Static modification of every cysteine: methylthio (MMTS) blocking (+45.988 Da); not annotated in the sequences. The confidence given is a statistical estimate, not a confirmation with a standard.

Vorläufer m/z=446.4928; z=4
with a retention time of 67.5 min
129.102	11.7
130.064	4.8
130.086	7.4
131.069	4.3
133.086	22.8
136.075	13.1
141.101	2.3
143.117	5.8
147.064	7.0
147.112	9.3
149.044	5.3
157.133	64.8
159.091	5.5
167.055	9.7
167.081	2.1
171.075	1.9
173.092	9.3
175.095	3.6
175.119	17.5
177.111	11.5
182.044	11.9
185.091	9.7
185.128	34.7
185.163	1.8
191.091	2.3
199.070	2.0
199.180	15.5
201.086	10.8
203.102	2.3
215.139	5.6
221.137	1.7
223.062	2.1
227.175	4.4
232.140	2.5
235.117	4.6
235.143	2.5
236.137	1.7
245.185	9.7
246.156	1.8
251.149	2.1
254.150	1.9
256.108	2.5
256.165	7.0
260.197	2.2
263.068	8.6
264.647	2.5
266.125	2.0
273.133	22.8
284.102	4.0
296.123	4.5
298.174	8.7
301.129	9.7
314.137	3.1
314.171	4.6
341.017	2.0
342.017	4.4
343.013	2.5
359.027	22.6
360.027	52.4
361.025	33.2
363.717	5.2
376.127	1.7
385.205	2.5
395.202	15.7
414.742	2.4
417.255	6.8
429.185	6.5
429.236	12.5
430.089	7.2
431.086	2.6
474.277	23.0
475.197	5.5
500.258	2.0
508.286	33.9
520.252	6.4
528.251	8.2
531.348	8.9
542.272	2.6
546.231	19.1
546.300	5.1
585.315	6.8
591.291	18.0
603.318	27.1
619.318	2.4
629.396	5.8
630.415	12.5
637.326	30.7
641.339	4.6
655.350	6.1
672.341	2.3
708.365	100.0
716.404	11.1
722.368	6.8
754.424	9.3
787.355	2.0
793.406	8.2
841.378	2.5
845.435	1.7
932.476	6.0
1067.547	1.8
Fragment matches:
y(1) +R: 175.119
y(2) +K(gg): 417.255
y(3) +G: 474.277
y(4) +E: 603.318
y(5) +I: 716.404
y(7) +SE: 932.476
b(2) +LL: 227.175
b(5) +YHQ: 655.350
b(6) +V: 754.424
b(9) +PSE: 1067.547
a(2): 199.180
imm Y: 136.075
Top candidate: LLYHQVPSEIEGK(gg)R
Chance of being right: 0.75

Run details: organism=Saccharomyces cerevisiae. Experimental condition: material: whole cell lysate, affinity pulldown eluate; medium: YPD; time: mid-exponential phase. The protease used was trypsin. MS/MS acquired on Q Exactive.